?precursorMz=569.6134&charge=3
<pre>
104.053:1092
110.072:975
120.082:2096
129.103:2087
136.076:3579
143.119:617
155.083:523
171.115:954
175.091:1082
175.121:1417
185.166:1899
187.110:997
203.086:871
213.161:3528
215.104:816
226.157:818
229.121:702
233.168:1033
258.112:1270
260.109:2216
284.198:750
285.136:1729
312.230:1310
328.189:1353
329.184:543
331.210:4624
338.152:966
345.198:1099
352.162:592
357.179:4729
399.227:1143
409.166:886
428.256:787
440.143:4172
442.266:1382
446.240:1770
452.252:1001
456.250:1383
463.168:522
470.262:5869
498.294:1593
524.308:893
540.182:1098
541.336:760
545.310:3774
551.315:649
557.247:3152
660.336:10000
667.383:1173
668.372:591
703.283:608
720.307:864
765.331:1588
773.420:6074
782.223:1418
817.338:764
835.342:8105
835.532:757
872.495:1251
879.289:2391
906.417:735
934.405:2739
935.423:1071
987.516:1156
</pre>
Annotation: imm. H 110.072 | imm. F 120.082 | imm. Y 136.076 | y1 175.121 | internal-VI-CO 185.166 | internal-VI 213.161 | y4-NH3²⁺ 215.104 | internal-ID 229.121 | b2 285.136 | internal-DVI 328.189 | y3 331.210 | b7-H2O²⁺ 409.166 | y4 446.240 | y5 545.310 | b5 557.247 | y6 660.336 | b6-NH3 703.283 | b6 720.307 | y7 773.420 | b7-H2O 817.338 | b7 835.342 | y8 872.495 | a8 906.417 | b8 934.405 | y9 987.516
Peptide call: HFTNGYDVIDVDGVR (almost certain, 99%)
Chemical formula: C75H111N21O25 | Calculated monoisotopic mass: 1705.8060 Da | Precursor mass error: +7.2 ppm | Backbone bonds with an ion: 10 of 14 | Source protein: Phosphomannomutase (C3Y92_12555, A0A4P6HLJ6) | Protein positions: 390-404 | Residues whose order the peaks leave open: H1-F2, T3-G5, G13-V14

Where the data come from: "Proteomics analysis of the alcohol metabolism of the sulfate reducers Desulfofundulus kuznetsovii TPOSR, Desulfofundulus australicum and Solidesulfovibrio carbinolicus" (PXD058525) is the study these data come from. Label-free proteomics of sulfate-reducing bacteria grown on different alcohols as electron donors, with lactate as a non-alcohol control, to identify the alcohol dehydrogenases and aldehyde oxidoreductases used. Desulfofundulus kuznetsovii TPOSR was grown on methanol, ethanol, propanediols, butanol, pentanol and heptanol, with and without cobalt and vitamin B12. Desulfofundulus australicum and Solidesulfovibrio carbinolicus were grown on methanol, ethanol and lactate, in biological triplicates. Recorded for this sample: material: cells; genotype: wild type; treatment: electron donor: ethanol; dose: 20 mM; medium: sulfate basal medium with cobalt and vitamin B12; time: mid-exponential phase. Digestion: trypsin. The spectra come from Orbitrap Exploris 480, and fragmentation was by HCD.